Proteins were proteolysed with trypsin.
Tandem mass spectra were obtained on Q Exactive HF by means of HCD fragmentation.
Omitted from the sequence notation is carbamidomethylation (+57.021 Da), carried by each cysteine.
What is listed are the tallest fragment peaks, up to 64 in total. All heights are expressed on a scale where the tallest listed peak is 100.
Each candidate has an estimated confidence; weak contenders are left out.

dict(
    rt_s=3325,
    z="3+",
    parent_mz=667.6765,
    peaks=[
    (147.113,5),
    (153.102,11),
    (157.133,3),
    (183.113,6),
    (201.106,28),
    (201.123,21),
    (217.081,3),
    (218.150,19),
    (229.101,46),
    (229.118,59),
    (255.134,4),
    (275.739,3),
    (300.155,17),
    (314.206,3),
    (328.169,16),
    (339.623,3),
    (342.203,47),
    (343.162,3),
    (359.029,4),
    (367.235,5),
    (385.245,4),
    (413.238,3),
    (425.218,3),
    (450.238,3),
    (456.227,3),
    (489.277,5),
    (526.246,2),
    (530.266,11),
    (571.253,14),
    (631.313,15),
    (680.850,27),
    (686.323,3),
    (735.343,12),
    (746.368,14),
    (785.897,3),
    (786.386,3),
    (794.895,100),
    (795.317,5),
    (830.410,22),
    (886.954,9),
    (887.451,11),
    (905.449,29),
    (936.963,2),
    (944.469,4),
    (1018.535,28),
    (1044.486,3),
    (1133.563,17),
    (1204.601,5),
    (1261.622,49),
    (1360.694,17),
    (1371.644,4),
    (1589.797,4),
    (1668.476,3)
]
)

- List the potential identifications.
  IDLAPMVGADLGIMDRDAK (99%)

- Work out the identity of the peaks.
  147.113 y1, 201.106 int PM-28, 201.123 a2, 218.150 y2, 229.101 int PM, 229.118 b2, 300.155 int DLA, 314.206 a3, 328.169 int PMV, 342.203 b3, 343.162 int VGAD, 385.245 a4, 413.238 b4, 456.227 int PMVGA, 489.277 y4, 571.253 int PMVGAD, 631.313 y12^2, 680.850 y13^2, 735.343 y6, 746.368 y14^2, 785.897 y15-18^2, 786.386 y15-17^2, 794.895 y15^2, 830.410 y16^2, 886.954 y17^2, 887.451 y17^2 13C, 905.449 y8, 944.469 y18^2, 1018.535 y9, 1133.563 y10, 1204.601 y11, 1261.622 y12, 1360.694 y13

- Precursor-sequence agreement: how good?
  The computed m/z is 667.6763; the error is therefore +0.3 ppm.

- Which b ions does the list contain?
  b2, b3 and b4.

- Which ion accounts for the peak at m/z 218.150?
  m/z 218.150, ion y2, the last 2 residues (AK), charge 1+.